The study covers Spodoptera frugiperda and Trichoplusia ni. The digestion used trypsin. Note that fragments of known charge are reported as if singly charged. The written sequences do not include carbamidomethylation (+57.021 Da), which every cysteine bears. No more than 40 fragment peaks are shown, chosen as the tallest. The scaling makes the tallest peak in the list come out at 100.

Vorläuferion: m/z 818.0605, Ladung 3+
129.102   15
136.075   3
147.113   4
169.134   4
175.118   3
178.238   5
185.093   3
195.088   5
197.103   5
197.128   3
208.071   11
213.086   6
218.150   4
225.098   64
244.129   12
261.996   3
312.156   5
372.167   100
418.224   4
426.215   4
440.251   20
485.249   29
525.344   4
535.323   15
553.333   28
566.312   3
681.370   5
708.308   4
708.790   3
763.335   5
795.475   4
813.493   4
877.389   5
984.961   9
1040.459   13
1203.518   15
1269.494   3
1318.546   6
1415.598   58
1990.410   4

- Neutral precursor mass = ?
  2451.160 Da [(m/z − 1.00728) × 3].

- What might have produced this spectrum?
  1. SHFIPVDKLPDYYNDTEEAAK (confidence 0.99)

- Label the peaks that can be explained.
  129.102 y1-H2O; 136.075 imm. Y; 147.113 y1; 169.134 int PV-CO; 185.093 int PD-CO; 197.103 a2; 197.128 int PV; 213.086 int PD; 218.150 y2; 225.098 b2; 244.129 int DK; 312.156 int PVD; 372.167 b3; 440.251 int PVDK; 485.249 b4; 553.333 int PVDKL; 681.370 b6; 708.308 y12++; 877.389 y8; 1040.459 y9; 1203.518 y10; 1318.546 y11; 1415.598 y12

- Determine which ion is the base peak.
  The peak at m/z 372.167 is b3: the first 3 residues (SHF), charge 1+.

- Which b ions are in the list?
  b2, b3, b4 and b6.